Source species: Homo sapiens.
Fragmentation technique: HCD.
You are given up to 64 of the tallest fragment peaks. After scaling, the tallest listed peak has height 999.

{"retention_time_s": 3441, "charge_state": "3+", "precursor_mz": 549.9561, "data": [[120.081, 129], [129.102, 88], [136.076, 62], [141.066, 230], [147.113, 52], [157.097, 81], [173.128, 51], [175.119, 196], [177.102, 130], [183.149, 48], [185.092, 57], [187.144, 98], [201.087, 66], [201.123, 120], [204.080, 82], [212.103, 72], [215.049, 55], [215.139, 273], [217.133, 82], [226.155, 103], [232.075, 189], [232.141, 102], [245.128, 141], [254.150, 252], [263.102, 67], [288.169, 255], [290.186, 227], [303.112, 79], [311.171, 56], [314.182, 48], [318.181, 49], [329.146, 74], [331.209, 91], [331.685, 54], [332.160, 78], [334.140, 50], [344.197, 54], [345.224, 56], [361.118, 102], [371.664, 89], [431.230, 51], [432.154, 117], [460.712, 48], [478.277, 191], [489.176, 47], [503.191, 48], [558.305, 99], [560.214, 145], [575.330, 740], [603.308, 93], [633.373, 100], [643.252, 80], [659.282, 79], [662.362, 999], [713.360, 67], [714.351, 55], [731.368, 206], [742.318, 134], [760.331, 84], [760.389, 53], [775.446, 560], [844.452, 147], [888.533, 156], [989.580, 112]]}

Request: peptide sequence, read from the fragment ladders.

In neutral form, the 3+ precursor at m/z 549.9561 has a mass of 1646.846 Da.

With water plus a proton (19.018) as the starting point, the y ladder from the C-terminus reads:
y1 175.119: +156.101 = R
y2 232.141: +57.022 = G
y3 331.209: +99.068 = V
y4 478.277: +147.068 = F
y5 575.330: +97.053 = P
y6 662.362: +87.032 = S
y7 775.446: +113.084 = L/I
y8 888.533: +113.087 = L/I
y9 989.580: +101.047 = T
Delta (MH+ - last y): 658.27 = a gap, left open

Reading the b ions from the N-terminus, with a proton (1.007) as the start:
b2 232.075: +231.068 = possibly A + C(+57.02) (order not shown)
b3 303.112: +71.037 = A
b4 432.154: +129.042 = E
b5 503.191: +71.037 = A
b6 560.214: +57.023 = G
b7 659.282: +99.068 = V
b8 760.331: +101.049 = T

Combined: [231.068]AEAGVTLLSPFVGR. These steps give only the mass of each gap. Leu and Ile weigh the same, so both are written L.

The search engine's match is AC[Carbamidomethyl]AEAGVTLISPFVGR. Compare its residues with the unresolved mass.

231.068 Da is AC[Carbamidomethyl], whose residues add up to 231.068.
Total: 1646.845 Da calculated, 1646.846 Da from the precursor.

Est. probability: 99%
Assigned peaks: {"imm(F)": 120.081, "internal-GV-28": 129.102, "internal-GV": 157.097, "internal-VT-28": 173.128, "y1": 175.119, "internal-SP": 185.092, "internal-TL-28": 187.144, "internal-AE": 201.087, "internal-VT": 201.123, "a2": 204.080, "internal-TL": 215.139, "internal-PF-28": 217.133, "b2": 232.075, "y2": 232.141, "internal-PF": 245.128, "y5^2": 288.169, "b3": 303.112, "y3-17": 314.182, "internal-AEAG": 329.146, "y3": 331.209, "y6^2": 331.685, "internal-SPF": 332.160, "internal-PFV": 344.197, "internal-C[Carbamidomethyl]AE": 361.118, "internal-SPFV": 431.230, "b4": 432.154, "y4": 478.277, "b5": 503.191, "y5-17": 558.305, "b6": 560.214, "y5": 575.330, "b7": 659.282, "y6": 662.362, "b8-18": 742.318, "b8": 760.331, "y7": 775.446, "y8": 888.533, "y9": 989.580}